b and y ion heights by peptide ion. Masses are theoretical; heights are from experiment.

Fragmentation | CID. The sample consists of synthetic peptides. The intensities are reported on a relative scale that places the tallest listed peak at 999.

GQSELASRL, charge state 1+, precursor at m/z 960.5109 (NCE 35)
BEGIN PEAKS
(288.203 4) (y2),
(375.235 45) (y3),
(402.162 19) (b4),
(446.272 226) (y4),
(515.246 50) (b5),
(559.356 809) (y5),
(586.283 45) (b6),
(673.315 52) (b7),
(688.399 69) (y6),
(775.431 141) (y7),
(829.416 999) (b8),
(903.489 7) (y8)
END PEAKS

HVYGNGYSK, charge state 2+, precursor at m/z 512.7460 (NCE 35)
BEGIN PEAKS
(147.113 4) (y1),
(229.113 7) (b4²⁺),
(234.145 46) (y2),
(237.135 466) (b2),
(286.135 6) (b5²⁺),
(313.151 13) (y6²⁺),
(394.682 8) (y7²⁺),
(396.177 16) (b7²⁺),
(397.208 14) (y3),
(400.198 56) (b3),
(439.693 27) (b8²⁺),
(457.219 16) (b4),
(568.273 20) (y5),
(571.262 4) (b5),
(625.294 110) (y6),
(628.284 30) (b6),
(788.357 999) (y7),
(791.347 97) (b7),
(878.379 33) (b8),
(887.426 178) (y8)
END PEAKS

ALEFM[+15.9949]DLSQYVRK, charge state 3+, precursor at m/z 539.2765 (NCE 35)
BEGIN PEAKS
(152.111 1) (y2²⁺),
(185.128 173) (b2),
(283.176 3) (y4²⁺),
(303.214 4) (y2),
(314.171 45) (b3),
(347.206 4) (y5²⁺),
(402.282 4) (y3),
(461.239 14) (b4),
(565.346 7) (y4),
(608.275 7) (b5),
(651.829 451) (y10²⁺),
(693.404 5) (y5),
(716.350 999) (y11²⁺),
(723.302 13) (b6),
(735.358 5) (b12²⁺),
(772.893 38) (y12²⁺),
(780.436 5) (y6),
(836.386 4) (b7),
(893.520 8) (y7),
(923.418 1) (b8),
(1008.547 1) (y8),
(1051.476 1) (b9),
(1155.583 1) (y9),
(1214.540 1) (b10),
(1313.608 1) (b11)
END PEAKS

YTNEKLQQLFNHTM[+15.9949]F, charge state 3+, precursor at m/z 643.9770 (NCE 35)
BEGIN PEAKS
(265.118 79) (b2),
(276.118 2) (y4²⁺),
(313.122 30) (y2),
(333.139 3) (y5²⁺),
(375.195 7) (b6²⁺),
(379.161 14) (b3),
(406.673 18) (y6²⁺),
(414.169 32) (y3),
(439.224 43) (b7²⁺),
(463.215 30) (y7²⁺),
(503.254 100) (b8²⁺),
(508.204 73) (b4),
(527.245 63) (y8²⁺),
(551.228 138) (y4),
(559.796 156) (b9²⁺),
(591.274 41) (y9²⁺),
(633.330 45) (b10²⁺),
(636.299 7) (b5),
(665.271 93) (y5),
(690.351 54) (b11²⁺),
(711.864 66) (y11²⁺),
(749.383 46) (b6),
(758.881 41) (b12²⁺),
(776.385 105) (y12²⁺),
(809.405 105) (b13²⁺),
(812.340 333) (y6),
(833.406 999) (y13²⁺),
(877.441 67) (b7),
(882.922 574) (b14²⁺),
(883.930 335) (y14²⁺),
(925.424 104) (y7),
(1005.500 49) (b8),
(1053.482 40) (y8),
(1118.584 13) (b9),
(1181.541 3) (y9),
(1265.652 1) (b10),
(1294.625 2) (y10),
(1379.695 1) (b11),
(1422.720 1) (y11)
END PEAKS